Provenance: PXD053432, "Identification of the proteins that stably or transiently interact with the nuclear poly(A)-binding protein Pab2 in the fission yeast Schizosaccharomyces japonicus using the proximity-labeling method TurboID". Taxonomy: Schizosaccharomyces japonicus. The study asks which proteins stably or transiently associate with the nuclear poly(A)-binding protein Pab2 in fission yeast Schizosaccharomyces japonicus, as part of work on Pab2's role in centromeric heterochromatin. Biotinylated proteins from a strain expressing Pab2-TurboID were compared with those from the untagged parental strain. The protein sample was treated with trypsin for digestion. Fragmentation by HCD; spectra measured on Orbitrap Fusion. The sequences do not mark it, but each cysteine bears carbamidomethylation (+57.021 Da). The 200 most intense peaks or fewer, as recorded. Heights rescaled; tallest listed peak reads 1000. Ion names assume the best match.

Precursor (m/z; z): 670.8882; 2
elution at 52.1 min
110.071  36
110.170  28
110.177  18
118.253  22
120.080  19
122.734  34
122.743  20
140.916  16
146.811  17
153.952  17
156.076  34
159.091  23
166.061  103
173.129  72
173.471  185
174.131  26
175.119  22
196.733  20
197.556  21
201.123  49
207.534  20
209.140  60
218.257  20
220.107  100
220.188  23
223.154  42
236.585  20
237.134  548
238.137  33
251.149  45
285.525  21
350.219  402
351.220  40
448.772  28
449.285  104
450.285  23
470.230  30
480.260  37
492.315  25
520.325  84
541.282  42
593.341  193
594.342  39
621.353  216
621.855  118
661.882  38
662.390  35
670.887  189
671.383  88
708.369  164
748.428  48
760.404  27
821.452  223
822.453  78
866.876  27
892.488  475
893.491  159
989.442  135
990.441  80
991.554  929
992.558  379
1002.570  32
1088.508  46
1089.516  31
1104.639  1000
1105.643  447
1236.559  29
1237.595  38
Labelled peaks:
y1 +R: 175.119
y4 +FTG: 480.260
y5 +I: 593.341
y6 +D: 708.369
y7 +L: 821.452
y8 +A: 892.488
y9 +V: 991.554
y10 +I: 1104.639
y11^2 +H: 621.353
b2 +VH: 237.134
b3 +I: 350.219
b4 +V: 449.285
b5 +A: 520.325
b7 +LD: 748.428
a2: 209.140
precursor-H2O^2: 661.882
precursor^2: 670.887
int. HI-CO: 223.154
int. HI: 251.149
imm(H): 110.071
imm(F): 120.080
b2 iso1: 238.137
b3 iso1: 351.220
b4 iso1: 450.285
y5 iso1: 594.342
y11^2 iso1: 621.855
precursor-H2O^2 iso1: 662.390
precursor^2 iso1: 671.383
y7 iso1: 822.453
y8 iso1: 893.491
y9 iso1: 992.558
y10 iso1: 1105.643
Best candidate: VHIVALDIFTGR 99%
Elemental formula: C62H101N17O16; Theoretical neutral mass: 1339.7612 Da; Explained intensity: 81%; Backbone bonds with an ion: 9 of 11; Protein's organism: Schizosaccharomyces japonicus; Measured neutral mass: 1339.762 Da; Residues whose order the peaks leave open: F9-G11